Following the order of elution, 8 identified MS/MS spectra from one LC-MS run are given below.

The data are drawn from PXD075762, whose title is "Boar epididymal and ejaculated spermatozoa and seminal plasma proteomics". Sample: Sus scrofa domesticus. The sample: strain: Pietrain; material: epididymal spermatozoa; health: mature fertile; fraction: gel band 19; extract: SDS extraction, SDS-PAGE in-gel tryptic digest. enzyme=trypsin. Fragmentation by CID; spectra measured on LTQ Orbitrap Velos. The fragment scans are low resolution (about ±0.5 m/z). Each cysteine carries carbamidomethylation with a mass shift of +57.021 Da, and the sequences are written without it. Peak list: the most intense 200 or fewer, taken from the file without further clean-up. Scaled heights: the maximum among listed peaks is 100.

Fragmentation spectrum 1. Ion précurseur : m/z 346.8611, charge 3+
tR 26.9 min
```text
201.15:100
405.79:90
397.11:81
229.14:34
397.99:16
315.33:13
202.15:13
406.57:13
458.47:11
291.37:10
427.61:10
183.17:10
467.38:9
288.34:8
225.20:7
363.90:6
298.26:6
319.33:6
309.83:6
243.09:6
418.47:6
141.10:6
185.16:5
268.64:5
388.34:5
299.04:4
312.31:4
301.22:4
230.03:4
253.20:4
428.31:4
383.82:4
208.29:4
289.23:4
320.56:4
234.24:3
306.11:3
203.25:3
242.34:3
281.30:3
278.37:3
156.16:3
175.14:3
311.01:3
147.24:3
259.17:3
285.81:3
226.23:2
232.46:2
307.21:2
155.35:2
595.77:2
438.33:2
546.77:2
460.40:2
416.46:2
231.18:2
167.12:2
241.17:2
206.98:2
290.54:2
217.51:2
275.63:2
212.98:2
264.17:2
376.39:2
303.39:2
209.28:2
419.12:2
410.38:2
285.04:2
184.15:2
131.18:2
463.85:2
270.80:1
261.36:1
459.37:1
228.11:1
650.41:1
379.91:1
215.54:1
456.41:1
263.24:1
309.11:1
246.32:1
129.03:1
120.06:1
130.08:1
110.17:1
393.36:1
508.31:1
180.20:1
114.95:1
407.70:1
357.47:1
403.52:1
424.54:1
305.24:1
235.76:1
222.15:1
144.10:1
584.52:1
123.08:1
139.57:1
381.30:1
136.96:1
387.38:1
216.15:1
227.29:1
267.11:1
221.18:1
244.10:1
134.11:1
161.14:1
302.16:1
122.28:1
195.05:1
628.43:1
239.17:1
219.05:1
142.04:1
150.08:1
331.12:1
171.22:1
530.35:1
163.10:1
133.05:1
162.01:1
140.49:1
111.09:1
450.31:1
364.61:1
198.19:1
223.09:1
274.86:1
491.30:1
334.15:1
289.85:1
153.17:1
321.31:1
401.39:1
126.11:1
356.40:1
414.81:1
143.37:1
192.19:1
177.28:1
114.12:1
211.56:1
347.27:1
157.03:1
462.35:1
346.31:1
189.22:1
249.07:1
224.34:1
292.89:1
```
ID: DIQSHGIIR (confidence 95%)
Fragment ions:
ion	m/z
a2	201.15
y7++	405.79
y7-H2O++	397.11
b2	229.14
y4	458.47
b5++	291.37
y2	288.34
y1	175.14
y4 isotope	459.37

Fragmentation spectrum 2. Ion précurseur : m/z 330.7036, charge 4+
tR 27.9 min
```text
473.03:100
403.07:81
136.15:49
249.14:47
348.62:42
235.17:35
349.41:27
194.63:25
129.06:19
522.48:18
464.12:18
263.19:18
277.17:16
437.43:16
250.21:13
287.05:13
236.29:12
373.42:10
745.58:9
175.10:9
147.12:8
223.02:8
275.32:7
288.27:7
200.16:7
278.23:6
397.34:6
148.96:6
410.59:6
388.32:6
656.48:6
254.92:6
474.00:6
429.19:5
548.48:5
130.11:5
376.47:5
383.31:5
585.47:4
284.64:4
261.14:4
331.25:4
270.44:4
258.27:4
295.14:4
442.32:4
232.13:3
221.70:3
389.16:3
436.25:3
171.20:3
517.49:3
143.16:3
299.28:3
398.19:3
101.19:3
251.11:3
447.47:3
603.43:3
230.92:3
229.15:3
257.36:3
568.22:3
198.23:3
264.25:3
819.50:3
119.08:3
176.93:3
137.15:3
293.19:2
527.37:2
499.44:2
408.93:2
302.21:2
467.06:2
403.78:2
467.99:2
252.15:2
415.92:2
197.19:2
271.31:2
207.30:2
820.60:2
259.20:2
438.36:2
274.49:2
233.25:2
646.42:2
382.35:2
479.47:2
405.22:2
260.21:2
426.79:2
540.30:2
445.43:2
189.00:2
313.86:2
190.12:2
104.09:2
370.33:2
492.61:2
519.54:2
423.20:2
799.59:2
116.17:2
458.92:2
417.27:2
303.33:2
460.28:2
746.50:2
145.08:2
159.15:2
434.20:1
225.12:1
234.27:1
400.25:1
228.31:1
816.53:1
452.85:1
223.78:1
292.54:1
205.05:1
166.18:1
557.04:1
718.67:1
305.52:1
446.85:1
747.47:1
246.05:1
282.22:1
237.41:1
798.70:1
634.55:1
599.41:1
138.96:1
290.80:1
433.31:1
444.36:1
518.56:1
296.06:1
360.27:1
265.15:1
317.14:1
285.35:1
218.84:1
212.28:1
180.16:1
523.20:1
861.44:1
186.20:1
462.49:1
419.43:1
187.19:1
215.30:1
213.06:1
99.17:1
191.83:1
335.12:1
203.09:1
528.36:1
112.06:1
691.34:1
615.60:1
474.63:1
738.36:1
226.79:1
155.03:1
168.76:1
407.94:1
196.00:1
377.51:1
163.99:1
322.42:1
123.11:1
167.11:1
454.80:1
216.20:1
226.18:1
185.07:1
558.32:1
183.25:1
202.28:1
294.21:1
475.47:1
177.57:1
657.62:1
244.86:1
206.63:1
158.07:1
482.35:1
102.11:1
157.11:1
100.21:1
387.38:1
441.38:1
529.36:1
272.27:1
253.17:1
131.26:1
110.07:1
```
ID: LYVAKVEELKK (confidence 99%)
Fragment ions:
ion	m/z
y8++	473.03
imm. Y	136.15
a2	249.14
y9+++	348.62
y3++	194.63
y1-H2O	129.06
y9++	522.48
y8-H2O++	464.12
b2	277.17
y7++	437.43
y6++	373.42
y6	745.58
y1	147.12
y2	275.32
y3	388.32
y4	517.49
y5	646.42
y6 isotope	746.50
y4 isotope	518.56

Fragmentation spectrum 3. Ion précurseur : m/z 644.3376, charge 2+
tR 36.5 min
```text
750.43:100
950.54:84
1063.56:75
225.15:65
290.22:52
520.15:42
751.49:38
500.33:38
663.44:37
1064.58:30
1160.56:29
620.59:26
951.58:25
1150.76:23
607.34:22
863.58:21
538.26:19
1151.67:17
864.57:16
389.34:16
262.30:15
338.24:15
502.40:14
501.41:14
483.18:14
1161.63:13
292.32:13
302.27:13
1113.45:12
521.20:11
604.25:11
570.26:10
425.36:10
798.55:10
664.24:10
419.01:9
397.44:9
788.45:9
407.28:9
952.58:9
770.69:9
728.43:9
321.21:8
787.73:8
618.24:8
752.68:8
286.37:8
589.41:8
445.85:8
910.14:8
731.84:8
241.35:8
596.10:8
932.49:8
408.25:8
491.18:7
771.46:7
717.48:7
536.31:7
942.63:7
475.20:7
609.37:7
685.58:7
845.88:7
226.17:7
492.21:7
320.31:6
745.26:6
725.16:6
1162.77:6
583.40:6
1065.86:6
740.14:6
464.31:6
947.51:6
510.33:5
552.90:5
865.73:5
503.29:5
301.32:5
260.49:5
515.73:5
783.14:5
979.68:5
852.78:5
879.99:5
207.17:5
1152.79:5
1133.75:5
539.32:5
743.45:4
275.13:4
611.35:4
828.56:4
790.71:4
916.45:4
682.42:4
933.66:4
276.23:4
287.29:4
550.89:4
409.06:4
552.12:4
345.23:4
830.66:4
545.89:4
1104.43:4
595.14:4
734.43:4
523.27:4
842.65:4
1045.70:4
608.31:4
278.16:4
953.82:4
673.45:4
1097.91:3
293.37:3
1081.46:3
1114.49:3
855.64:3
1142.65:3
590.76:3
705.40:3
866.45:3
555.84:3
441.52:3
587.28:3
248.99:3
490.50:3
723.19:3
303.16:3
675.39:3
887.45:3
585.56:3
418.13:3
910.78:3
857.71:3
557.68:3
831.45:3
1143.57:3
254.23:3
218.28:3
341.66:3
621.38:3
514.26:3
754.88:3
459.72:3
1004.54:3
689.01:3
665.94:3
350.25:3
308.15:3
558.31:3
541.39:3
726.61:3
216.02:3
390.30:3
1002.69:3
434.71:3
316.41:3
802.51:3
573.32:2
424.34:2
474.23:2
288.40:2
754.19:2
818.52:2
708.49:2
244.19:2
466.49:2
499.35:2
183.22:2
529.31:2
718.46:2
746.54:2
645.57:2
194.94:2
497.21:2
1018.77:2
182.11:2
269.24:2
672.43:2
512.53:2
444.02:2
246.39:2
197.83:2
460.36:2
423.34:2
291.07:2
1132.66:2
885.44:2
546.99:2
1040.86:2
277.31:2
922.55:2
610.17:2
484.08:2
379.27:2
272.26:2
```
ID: HSLSISYPVER (confidence 99%)
Fragment ions:
ion	m/z
y6	750.43
y8	950.54
y9	1063.56
b2	225.15
y6 isotope	751.49
y4	500.33
y5	663.44
y9 isotope	1064.58
y8 isotope	951.58
y10	1150.76
b6-H2O	607.34
y7	863.58
b5	538.26
y10 isotope	1151.67
b3	338.24
y4 isotope	501.41
b4	425.36
y5 isotope	664.24
b7	788.45
b4-H2O	407.28
y8-H2O	932.49
b2-H2O	207.17
b5 isotope	539.32
y8-H2O isotope	933.66
b6-H2O isotope	608.31
y10-H2O	1132.66

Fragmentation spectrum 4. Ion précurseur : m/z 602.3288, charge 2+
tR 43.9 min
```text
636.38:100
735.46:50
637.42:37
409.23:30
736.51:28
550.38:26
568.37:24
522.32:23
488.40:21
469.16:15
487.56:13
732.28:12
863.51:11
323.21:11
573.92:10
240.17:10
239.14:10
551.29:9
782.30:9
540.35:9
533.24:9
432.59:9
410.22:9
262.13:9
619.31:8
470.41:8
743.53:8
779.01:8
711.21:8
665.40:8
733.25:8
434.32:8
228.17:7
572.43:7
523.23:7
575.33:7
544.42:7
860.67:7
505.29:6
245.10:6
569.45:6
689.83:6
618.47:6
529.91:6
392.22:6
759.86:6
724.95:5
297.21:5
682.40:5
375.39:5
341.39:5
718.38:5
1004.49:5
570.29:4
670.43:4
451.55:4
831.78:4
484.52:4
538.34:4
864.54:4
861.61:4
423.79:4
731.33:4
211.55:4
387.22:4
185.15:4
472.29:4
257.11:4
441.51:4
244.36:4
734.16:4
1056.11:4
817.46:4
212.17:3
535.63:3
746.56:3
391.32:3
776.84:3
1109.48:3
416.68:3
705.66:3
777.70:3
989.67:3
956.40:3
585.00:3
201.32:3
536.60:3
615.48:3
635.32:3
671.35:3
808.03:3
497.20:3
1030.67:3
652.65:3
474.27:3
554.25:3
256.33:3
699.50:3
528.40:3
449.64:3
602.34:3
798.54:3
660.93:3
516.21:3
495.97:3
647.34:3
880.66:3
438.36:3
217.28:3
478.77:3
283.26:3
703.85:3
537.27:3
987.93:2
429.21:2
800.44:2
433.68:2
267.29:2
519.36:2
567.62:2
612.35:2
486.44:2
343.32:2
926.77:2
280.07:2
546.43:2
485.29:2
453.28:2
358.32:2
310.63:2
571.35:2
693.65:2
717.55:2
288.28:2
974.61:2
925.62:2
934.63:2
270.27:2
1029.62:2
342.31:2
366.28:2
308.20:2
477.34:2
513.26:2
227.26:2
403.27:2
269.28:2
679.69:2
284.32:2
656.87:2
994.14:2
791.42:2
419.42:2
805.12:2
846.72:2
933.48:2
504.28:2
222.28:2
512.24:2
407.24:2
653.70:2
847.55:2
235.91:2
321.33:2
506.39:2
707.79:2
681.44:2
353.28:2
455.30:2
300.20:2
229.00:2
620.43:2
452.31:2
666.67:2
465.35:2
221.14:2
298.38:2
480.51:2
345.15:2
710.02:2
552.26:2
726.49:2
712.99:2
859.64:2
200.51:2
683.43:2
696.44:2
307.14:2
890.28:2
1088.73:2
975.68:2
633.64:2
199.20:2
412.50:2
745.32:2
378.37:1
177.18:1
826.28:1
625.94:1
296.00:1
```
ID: (-17.03)-QTQKVNLFSR (confidence 99%)
Fragment ions:
ion	m/z
y5	636.38
y6	735.46
y5 isotope	637.42
y3	409.23
y6 isotope	736.51
b5-H2O	550.38
b5	568.37
y4	522.32
b4	469.16
y7	863.51
b3-H2O	323.21
a5	540.35
y7++	432.59
y3 isotope	410.22
y2	262.13
y5-NH3	619.31
y4 isotope	523.23
y4-NH3	505.29
y2-NH3	245.10
b5 isotope	569.45
y3-NH3	392.22
b6	682.40
y7 isotope	864.54
a2	185.15
b9	1029.62
y4-NH3 isotope	506.39
y5-NH3 isotope	620.43
b6 isotope	683.43

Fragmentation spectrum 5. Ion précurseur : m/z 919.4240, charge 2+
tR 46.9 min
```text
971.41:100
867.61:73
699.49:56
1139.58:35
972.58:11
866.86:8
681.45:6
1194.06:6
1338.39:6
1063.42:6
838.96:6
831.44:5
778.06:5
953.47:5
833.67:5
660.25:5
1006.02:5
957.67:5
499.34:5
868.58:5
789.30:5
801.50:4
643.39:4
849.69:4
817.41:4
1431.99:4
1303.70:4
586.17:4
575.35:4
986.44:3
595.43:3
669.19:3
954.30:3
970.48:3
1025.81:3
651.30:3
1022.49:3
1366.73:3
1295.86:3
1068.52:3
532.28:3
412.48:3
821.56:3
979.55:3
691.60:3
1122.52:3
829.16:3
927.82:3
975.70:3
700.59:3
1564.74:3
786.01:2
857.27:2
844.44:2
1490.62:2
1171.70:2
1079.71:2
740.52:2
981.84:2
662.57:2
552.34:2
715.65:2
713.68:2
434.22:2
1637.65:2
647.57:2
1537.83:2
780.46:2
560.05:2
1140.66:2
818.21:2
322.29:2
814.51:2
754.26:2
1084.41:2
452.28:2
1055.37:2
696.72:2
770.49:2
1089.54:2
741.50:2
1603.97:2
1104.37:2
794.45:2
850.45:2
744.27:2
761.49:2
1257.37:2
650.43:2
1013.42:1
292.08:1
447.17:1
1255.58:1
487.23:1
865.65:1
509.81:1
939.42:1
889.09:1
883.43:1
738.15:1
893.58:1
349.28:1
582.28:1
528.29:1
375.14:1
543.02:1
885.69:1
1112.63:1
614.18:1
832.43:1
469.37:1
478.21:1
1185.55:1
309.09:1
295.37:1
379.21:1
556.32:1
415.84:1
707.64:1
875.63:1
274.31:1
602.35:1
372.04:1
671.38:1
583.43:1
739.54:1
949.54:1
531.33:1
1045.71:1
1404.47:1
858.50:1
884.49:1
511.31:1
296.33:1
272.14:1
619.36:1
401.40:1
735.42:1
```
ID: (-17.03)-QATQGDCNIPAPPATDAK (confidence 90%)
Fragment ions:
ion	m/z
b9	971.41
y9	867.61
y7	699.49
b11	1139.58
b9 isotope	972.58
y7-H2O	681.45
y15++	778.06
b9-H2O	953.47
y9 isotope	868.58
b9-H2O isotope	954.30
b10	1068.52
b11-NH3	1122.52
y7 isotope	700.59
y4	434.22
y15-NH3	1537.83
b11 isotope	1140.66

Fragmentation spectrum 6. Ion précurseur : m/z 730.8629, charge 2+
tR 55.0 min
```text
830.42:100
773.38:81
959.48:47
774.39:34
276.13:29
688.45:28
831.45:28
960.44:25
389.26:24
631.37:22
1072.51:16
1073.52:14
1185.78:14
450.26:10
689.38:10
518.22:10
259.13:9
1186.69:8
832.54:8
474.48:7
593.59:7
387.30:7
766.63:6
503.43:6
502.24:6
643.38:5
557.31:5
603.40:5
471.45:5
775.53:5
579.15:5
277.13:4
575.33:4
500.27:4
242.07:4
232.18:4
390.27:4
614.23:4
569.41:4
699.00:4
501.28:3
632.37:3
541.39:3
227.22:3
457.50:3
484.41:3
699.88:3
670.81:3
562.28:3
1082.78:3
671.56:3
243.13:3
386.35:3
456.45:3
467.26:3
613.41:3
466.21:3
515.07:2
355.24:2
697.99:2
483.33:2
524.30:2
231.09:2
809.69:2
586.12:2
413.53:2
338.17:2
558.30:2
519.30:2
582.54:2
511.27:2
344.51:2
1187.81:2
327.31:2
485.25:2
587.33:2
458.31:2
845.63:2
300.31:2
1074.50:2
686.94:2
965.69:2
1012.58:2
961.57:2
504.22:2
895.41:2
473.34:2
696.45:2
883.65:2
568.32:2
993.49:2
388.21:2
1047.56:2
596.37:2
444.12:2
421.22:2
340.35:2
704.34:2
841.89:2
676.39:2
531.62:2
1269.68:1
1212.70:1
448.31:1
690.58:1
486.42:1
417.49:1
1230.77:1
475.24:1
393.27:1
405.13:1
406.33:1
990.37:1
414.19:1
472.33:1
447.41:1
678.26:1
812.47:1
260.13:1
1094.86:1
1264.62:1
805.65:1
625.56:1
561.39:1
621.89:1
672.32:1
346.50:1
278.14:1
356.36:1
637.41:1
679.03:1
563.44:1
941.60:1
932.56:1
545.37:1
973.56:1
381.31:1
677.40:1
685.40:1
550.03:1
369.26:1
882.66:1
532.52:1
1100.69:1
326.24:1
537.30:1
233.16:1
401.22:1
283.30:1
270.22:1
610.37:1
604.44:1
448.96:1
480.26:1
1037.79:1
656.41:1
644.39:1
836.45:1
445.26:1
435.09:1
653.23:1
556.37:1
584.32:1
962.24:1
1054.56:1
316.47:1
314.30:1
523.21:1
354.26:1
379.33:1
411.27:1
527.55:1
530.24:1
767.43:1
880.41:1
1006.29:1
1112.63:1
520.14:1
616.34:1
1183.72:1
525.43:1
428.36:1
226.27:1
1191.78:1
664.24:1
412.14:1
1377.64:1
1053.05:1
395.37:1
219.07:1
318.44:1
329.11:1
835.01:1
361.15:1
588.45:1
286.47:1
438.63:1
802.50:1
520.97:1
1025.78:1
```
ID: FQLLEGPPEAM(+15.99)GR (confidence 99%)
Fragment ions:
ion	m/z
y8	830.42
y7	773.38
y9	959.48
y7 isotope	774.39
b2	276.13
b6	688.45
y8 isotope	831.45
y9 isotope	960.44
b3	389.26
b5	631.37
y10	1072.51
y10 isotope	1073.52
y11	1185.78
y4	450.26
b6 isotope	689.38
b2-NH3	259.13
y11 isotope	1186.69
y7++	387.30
b4	502.24
a5	603.40
y5	579.15
y2	232.18
b3 isotope	390.27
b5 isotope	632.37
b4-H2O	484.41
y5-NH3	562.28
b5-H2O	613.41
y5-NH3 isotope	563.44

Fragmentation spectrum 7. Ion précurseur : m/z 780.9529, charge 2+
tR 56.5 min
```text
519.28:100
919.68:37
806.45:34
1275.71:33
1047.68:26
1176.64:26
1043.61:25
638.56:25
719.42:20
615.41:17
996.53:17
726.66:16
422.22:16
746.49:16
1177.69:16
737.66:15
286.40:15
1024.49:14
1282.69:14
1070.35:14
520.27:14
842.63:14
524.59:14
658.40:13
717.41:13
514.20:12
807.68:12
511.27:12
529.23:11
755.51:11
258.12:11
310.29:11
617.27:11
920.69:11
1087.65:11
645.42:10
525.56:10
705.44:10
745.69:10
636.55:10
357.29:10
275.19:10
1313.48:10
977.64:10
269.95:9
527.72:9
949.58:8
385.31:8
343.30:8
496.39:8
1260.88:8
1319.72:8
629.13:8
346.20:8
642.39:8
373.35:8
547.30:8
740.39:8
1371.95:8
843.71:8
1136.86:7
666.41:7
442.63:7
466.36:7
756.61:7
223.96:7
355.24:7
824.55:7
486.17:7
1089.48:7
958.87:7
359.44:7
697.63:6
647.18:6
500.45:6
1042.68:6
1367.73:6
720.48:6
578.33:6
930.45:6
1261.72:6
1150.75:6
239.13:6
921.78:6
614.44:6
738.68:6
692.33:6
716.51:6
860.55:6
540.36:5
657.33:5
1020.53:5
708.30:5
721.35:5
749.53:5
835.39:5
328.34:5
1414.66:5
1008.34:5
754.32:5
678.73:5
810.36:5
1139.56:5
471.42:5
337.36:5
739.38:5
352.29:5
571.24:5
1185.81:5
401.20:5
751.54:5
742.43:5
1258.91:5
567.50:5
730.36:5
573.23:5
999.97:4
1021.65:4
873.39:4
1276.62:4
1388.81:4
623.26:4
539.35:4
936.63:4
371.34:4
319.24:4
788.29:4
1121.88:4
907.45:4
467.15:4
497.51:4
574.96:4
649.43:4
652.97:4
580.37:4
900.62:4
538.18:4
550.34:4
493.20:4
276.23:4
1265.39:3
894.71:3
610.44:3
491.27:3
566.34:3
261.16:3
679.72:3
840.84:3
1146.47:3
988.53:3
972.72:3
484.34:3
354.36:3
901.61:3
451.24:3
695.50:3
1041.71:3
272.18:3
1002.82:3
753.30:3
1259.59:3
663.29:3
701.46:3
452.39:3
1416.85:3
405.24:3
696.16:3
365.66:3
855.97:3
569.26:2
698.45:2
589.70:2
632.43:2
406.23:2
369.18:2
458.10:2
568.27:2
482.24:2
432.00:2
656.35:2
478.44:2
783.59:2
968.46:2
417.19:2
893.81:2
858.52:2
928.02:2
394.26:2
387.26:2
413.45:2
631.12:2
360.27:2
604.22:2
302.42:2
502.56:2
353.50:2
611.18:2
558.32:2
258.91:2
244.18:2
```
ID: TAIVEKLSSLPFQK (confidence 99%)
Fragment ions:
ion	m/z
y4	519.28
y8	919.68
y7	806.45
y11	1275.71
y9	1047.68
y10	1176.64
y11++	638.56
y6	719.42
y5-NH3	615.41
y3	422.22
y10 isotope	1177.69
y4 isotope	520.27
b8	842.63
y9++	524.59
b5	514.20
b7	755.51
a3 or y2-NH3	258.12
y8 isotope	920.69
a4	357.29
y2	275.19
b4	385.31
b6	642.39
b8 isotope	843.71
b7 isotope	756.61
b10	1042.68
y6 isotope	720.48
y11 isotope	1276.62
y12	1388.81
y6-H2O	701.46
y3-NH3	405.24
y5	632.43

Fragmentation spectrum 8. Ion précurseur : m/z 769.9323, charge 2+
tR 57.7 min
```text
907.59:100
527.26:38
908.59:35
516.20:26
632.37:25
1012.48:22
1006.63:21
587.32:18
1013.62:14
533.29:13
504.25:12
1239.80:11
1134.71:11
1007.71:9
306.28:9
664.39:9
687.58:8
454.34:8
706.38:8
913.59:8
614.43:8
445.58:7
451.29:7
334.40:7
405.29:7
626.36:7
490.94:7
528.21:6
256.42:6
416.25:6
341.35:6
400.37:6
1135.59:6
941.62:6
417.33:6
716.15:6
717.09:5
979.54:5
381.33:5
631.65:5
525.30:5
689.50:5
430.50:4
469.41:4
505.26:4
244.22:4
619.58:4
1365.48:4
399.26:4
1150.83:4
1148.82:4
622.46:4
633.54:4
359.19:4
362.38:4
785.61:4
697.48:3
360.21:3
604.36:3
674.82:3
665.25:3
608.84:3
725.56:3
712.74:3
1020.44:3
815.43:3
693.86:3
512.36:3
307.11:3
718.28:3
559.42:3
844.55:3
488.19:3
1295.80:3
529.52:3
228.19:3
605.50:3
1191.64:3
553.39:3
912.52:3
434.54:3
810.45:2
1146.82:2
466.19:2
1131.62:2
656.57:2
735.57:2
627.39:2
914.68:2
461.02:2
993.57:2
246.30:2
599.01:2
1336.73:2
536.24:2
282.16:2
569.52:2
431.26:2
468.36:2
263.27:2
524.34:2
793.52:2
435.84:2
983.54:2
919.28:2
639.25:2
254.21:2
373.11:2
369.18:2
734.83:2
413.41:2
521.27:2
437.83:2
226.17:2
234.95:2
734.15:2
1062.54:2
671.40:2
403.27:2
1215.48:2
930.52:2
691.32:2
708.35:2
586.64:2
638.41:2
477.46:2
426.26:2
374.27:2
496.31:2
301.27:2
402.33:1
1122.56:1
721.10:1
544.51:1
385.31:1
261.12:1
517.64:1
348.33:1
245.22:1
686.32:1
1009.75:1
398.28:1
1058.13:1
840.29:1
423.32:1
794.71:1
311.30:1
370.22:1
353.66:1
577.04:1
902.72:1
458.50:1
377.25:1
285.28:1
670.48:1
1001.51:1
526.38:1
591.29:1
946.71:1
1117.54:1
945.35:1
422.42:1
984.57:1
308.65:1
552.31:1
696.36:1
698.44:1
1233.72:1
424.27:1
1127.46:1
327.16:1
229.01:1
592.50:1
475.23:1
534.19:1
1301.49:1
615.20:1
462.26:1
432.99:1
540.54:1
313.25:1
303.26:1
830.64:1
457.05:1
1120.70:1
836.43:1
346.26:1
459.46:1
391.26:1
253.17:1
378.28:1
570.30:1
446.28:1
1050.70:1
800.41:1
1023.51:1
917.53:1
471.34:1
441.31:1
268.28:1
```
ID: YAAVQVPIAVPADPK (confidence 99%)
Fragment ions:
ion	m/z
y9	907.59
y5	527.26
y9 isotope	908.59
b5-NH3	516.20
b6	632.37
b10	1012.48
y10	1006.63
b10 isotope	1013.62
b5	533.29
y10++	504.25
y11	1134.71
y10 isotope	1007.71
b3	306.28
y9++	454.34
b9	913.59
b6-H2O	614.43
b4	405.29
y6	626.36
y5 isotope	528.21
y11 isotope	1135.59
y2	244.22
b6 isotope	633.54
y3	359.19
y7	697.48
a6	604.36
b13	1295.80
y8	810.45
y6 isotope	627.39
b9 isotope	914.68
y7 isotope	698.44
b5 isotope	534.19